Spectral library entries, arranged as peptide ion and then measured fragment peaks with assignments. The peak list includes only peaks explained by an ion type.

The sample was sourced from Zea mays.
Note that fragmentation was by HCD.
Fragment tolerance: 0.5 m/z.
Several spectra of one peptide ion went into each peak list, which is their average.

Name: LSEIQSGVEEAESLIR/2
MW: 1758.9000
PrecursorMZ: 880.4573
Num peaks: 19
425.36 43 b4-18
617.48 104 y5
641.51 48 b6-17
688.47 221 y6
817.55 285 y7
928.58 71 y8-18
946.56 533 y8
947.58 155 y8 isotope
1045.63 187 y9
1046.66 91 y9 isotope
1171.77 80 y11-18
1189.69 999 y11
1190.69 445 y11 isotope
1299.74 130 y12-18
1300.73 287 y12-17
1301.70 118 y12-17 isotope
1317.76 517 y12
1318.74 244 y12 isotope
1430.85 126 y13
ID confidence: confident, 99%